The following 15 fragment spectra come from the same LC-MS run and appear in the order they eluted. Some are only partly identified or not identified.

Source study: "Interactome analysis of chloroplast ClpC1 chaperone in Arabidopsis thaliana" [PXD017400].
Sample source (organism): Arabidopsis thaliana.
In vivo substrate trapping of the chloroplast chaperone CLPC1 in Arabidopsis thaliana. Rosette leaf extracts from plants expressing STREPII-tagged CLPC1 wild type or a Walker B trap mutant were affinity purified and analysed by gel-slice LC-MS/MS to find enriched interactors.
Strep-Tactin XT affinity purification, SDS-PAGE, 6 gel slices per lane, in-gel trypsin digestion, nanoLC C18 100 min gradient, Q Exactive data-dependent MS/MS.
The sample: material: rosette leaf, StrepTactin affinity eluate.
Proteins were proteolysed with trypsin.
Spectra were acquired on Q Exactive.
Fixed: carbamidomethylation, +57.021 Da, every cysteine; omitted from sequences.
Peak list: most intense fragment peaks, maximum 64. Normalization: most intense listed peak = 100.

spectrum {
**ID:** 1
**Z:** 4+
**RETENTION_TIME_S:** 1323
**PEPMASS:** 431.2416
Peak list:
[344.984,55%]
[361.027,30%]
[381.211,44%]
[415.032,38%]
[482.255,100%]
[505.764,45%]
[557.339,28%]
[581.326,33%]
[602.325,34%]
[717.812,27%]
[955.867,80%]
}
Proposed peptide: IEREGKDVTIVTFSK
Estimated probability: 0.60
Competing matches: nothing close
Marked peaks:
381.211  y3
482.255  y4
581.326  y5
505.764  b9-H2O++

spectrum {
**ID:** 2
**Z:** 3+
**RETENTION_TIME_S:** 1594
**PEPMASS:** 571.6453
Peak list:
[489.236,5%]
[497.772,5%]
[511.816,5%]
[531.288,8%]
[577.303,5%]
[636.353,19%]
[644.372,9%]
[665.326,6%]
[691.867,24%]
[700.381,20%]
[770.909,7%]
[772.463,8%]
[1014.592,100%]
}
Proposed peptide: EALQEQELKLEQVR
Estimated probability: 0.90
Competing matches: nothing close
Mods: none
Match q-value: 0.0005
Marked peaks:
531.288  y4
644.372  y5
772.463  y6
1014.592  y8
636.353  y10++
700.381  y11++
691.867  y11-NH3++

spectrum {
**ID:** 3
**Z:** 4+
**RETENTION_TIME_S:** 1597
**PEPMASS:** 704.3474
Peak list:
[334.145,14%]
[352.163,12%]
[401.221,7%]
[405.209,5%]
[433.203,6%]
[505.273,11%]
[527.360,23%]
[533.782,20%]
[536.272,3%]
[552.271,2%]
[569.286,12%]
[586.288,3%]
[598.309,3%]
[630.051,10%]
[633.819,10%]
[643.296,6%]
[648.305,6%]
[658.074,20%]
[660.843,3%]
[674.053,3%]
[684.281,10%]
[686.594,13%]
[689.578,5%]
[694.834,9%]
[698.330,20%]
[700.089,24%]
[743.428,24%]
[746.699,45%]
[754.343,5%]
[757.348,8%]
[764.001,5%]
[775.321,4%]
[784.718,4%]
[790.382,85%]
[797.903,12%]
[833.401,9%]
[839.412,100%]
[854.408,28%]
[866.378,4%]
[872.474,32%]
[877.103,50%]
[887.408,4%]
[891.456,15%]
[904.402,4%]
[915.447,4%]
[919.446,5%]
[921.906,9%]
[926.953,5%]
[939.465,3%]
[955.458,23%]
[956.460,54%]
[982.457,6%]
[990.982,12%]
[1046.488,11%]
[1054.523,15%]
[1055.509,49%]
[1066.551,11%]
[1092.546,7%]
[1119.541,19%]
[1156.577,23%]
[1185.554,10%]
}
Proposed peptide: ANLFMKEQEEKAEAEGHESEPIGLK
Estimated probability: 0.99
Competing matches: nothing close
Mods: none
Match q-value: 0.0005
Marked peaks:
527.360  y5
743.428  y7
872.474  y8
505.273  y9++
1066.551  y10
533.782  y10++
598.309  y11++
633.819  y12++
698.330  y13++
797.903  y15++
926.953  y17++
990.982  y18++
1055.509  y19++
1119.541  y20++
746.699  y20+++
790.382  y21+++
839.412  y22+++
877.103  y23+++
658.074  y23++++
648.305  b17+++
833.401  b22+++
982.457  y18-NH3++
1046.488  y19-H2O++
700.089  parent-NH3++++
Likely also present: SYTVTGVEM(+15.99)FQK, 2+, precursor 703.34. Ions: b5 552.271, y7 854.408, y8 955.458, y9 1054.523

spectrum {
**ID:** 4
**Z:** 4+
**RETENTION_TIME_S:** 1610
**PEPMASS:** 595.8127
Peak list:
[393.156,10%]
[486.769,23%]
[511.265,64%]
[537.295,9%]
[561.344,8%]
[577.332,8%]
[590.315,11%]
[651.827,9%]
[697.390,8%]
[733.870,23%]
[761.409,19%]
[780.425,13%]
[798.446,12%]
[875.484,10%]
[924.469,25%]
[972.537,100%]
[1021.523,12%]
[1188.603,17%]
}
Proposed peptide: VTIVQSSTVYNDTPATIDKAEK
Estimated probability: 0.75
Competing matches: VTIVQSSTVYNDTPATLDKAEK (0.15)
Marked peaks under the best match:
590.315  y5
875.484  y8
972.537  y9
486.769  y9++
537.295  y10++
1188.603  y11
651.827  y12++
697.390  b7-H2O
798.446  b8-H2O

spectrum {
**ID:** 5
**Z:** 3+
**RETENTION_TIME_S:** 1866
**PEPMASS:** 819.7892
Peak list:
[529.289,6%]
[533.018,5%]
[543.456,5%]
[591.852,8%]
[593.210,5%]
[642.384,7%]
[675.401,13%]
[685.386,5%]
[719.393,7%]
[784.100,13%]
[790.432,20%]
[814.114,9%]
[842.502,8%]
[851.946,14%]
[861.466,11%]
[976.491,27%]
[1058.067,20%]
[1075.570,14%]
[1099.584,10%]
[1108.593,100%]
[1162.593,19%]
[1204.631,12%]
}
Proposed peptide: LKTGEILSPKDISVDADGTSLAVK
Estimated probability: 0.99
Competing matches: nothing close
Mods: none
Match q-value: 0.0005
Marked peaks:
675.401  y7
790.432  y8
861.466  y9
976.491  y10
1075.570  y11
1162.593  y12
851.946  y17++
1058.067  y21++
1108.593  y22++
529.289  b5
642.384  b6
842.502  b8
591.852  b11++
1099.584  y22-H2O++
814.114  parent-NH3+++

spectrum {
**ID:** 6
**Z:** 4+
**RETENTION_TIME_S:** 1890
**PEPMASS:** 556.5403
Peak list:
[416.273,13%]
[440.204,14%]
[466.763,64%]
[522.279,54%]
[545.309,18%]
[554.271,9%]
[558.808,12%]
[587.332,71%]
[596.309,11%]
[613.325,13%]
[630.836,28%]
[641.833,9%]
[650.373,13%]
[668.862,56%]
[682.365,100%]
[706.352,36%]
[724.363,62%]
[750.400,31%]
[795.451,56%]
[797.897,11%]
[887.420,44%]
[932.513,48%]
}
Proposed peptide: (-17.03)-QGEGLKQYYLQHIHELQR
Estimated probability: 0.90
Competing matches: nothing close
Mods: cyclisation to pyroglutamate on the N-terminus
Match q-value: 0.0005
Source protein: 26S proteasome regulatory subunit 8 homolog A (RPT6A, Q9C5U3)
Protein positions: 28-45
Marked peaks:
545.309  y4
682.365  y5
795.451  y6
932.513  y7
466.763  y7++
587.332  y9++
668.862  y10++
750.400  y11++
596.309  b6
724.363  b7
887.420  b8
522.279  y8-NH3++
706.352  b7-H2O

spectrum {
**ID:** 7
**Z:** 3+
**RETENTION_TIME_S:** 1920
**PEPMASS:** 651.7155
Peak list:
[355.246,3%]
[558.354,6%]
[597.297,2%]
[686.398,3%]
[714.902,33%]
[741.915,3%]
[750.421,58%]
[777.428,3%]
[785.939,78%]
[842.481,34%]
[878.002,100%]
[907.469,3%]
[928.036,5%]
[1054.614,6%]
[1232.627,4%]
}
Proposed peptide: VVALAAGSNVTLLADQVRR
Estimated probability: 0.90
Competing matches: nothing close
Mods: none
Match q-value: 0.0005
Marked peaks:
558.354  y4
686.398  y12++
714.902  y13++
750.421  y14++
785.939  y15++
842.481  y16++
878.002  y17++
1054.614  y9-NH3
741.915  y14-NH3++
777.428  y15-NH3++

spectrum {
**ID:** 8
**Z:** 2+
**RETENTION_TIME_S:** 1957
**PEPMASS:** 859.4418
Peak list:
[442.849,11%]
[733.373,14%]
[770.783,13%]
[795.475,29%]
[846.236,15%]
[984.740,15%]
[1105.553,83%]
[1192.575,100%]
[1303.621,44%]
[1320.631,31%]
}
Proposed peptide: LNAVQSPFQDAESIAK
Estimated probability: 0.90
Competing matches: nothing close
Mods: none
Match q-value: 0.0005
Marked peaks:
733.373  y7
1105.553  y10
1192.575  y11
1320.631  y12
1303.621  y12-NH3

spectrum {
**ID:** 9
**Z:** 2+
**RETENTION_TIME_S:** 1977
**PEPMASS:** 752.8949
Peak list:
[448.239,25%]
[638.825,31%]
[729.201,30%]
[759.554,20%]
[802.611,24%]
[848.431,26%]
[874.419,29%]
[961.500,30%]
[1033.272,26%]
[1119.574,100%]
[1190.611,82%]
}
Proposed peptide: TNVAGTLTLADICR
Estimated probability: 0.90
Competing matches: nothing close
Mods: only the fixed ones
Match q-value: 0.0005
Marked peaks:
448.239  y3
848.431  y7
961.500  y8
1119.574  y10
1190.611  y11

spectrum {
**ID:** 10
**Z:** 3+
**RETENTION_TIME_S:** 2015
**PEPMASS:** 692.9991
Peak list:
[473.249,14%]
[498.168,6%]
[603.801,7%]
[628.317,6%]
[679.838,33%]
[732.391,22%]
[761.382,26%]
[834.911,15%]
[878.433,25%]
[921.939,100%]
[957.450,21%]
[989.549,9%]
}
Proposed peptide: YASSFYGPFREALDSNPR
Estimated probability: 0.90
Competing matches: nothing close
Mods: none
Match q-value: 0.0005
Marked peaks:
473.249  y4
679.838  y12++
761.382  y13++
834.911  y14++
878.433  y15++
921.939  y16++
957.450  y17++

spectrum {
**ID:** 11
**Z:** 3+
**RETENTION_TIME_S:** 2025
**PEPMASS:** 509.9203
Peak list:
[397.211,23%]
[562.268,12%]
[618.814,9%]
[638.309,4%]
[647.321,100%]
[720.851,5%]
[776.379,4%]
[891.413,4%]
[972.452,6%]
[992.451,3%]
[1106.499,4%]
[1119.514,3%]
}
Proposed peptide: SFGLNTDWREFR
Estimated probability: 0.90
Competing matches: nothing close
Mods: none
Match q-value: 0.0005
Marked peaks:
397.211  y5++
562.268  y8++
618.814  y9++
647.321  y10++
720.851  y11++
776.379  y5-NH3
891.413  y6-NH3
992.451  y7-NH3
1106.499  y8-NH3
638.309  y10-H2O++

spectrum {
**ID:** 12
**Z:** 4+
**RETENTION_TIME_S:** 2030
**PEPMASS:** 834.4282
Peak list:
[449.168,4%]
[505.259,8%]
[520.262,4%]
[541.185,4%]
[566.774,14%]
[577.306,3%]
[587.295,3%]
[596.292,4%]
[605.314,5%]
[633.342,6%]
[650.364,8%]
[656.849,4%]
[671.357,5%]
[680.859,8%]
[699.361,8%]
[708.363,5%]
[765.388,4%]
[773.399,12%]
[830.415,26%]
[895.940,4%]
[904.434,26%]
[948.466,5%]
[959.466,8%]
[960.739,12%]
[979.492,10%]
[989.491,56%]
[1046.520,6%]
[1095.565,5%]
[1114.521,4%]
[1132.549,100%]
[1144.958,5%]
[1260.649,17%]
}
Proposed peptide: QASHLLKYDSTLGIFDADVKPSGDSALSVDGK
Estimated probability: 0.90
Competing matches: nothing close
Mods: none
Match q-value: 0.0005
Marked peaks:
505.259  y5
948.466  y10
1132.549  y12
566.774  y12++
1260.649  y13
773.399  y16++
904.434  y18++
989.491  y20++
650.364  b6
1114.521  y12-H2O
671.357  y14-H2O++
895.940  y18-NH3++
633.342  b6-NH3
520.262  b9-NH3++
699.361  b13-NH3++
979.492  b18-H2O++
449.168  FDAD internal

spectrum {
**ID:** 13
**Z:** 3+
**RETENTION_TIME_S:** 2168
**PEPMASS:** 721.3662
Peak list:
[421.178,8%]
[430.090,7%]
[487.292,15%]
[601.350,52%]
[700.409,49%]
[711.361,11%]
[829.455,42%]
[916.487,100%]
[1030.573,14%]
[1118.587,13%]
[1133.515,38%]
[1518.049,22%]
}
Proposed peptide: EKEGQLDEGFLSEVNAQLR
Estimated probability: 0.90
Competing matches: nothing close
Mods: none
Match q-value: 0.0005
Marked peaks:
601.350  y5
700.409  y6
829.455  y7
916.487  y8
1133.515  b10

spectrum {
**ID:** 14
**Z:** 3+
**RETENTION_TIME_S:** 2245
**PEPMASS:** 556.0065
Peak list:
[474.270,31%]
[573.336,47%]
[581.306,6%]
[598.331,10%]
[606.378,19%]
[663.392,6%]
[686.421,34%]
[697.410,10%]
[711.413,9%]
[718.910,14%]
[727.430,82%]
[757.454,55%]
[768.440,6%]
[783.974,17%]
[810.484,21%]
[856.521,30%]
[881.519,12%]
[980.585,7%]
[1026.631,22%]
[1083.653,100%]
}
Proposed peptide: VIGANKGGLVALVEGLR
Estimated probability: 0.99
Competing matches: nothing close
Mods: none
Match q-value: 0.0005
Marked peaks:
474.270  y4
573.336  y5
686.421  y6
757.454  y7
856.521  y8
1026.631  y10
1083.653  y11
606.378  y12++
663.392  y13++
727.430  y15++
783.974  y16++
697.410  b8
810.484  b9
980.585  b11
718.910  y15-NH3++

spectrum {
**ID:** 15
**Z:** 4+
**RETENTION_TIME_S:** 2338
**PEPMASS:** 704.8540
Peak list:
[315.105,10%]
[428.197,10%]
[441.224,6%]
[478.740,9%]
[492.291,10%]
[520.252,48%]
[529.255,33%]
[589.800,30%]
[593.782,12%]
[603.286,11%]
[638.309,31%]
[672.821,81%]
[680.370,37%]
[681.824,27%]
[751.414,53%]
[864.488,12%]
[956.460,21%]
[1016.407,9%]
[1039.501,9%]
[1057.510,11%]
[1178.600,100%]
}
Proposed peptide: RFHEETGVTFASLYPGCIASTGLFR
Estimated probability: 0.90
Competing matches: nothing close
Mods: only the fixed ones
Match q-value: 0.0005
Source protein: Protochlorophyllide reductase B, chloroplastic (PORB, P21218)
Protein positions: 293-317
Marked peaks:
492.291  y4
680.370  y6
751.414  y7
864.488  y8
1178.600  y11
589.800  y11++
956.460  b8
478.740  b8++
1057.510  b9
529.255  b9++
638.309  b11++
681.824  b12++
1039.501  b9-H2O
520.252  b9-H2O++
593.782  b10-H2O++
672.821  b12-H2O++
428.197  PGCI internal